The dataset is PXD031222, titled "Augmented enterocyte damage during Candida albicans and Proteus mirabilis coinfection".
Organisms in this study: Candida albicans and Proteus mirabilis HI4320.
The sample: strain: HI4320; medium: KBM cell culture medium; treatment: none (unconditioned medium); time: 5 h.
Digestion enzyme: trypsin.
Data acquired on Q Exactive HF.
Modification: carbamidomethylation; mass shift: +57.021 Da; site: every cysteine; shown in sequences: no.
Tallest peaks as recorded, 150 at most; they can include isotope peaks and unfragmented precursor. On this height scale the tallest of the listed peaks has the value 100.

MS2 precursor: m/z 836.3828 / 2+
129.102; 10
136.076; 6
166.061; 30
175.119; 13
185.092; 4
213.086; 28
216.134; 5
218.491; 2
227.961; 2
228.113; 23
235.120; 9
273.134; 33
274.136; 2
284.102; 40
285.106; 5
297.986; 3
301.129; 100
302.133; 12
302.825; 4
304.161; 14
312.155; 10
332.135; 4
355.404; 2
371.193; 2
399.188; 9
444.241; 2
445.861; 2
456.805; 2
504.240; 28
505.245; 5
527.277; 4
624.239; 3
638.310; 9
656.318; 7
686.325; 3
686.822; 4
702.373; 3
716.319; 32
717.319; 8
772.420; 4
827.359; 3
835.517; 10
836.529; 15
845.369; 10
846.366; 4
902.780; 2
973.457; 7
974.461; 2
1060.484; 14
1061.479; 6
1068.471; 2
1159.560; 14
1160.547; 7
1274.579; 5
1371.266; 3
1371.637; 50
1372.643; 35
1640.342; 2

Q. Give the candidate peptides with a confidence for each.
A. YHPDVSKEPDAEER
Confidence: 0.99

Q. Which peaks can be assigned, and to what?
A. b2 301.129 | y12 1371.637 | y12 M+1 1372.643 | a2 273.134 | y6 716.319 | y4 504.240 | int. PD 213.086 | y10 1159.560 | y2 304.161 | y9 1060.484 | y1 175.119 | int. DVS 302.133 | int. PDV 312.155 | y7 845.369 | int. PDVS 399.188 | int. HP 235.120 | y6 M+1 717.319 | y8 973.457 | imm(Y) 136.076 | y9 M+1 1061.479 | y4 M+1 505.245 | int. SK 216.134 | y11 1274.579 | int. PD-CO 185.092 | y12++ M+1 686.822 | int. PDVSK 527.277 | y7 M+1 846.366 | y12++ 686.325 | y7-H2O 827.359 | y8 M+1 974.461 | int. VSKE 444.241 | a2 M+1 274.136

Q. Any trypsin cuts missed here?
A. 1 altogether: after K7.

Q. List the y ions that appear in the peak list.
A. y1, y2, y4, y6, y7, y8, y9, y10, y11 and y12.

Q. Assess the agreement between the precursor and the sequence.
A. The theoretical value, m/z 836.3841, yields a relative error of -1.5 ppm.

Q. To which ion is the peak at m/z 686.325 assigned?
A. Assignment for m/z 686.325: y12++, i.e. the last 12 residues (PDVSKEPDAEER), charge 2+.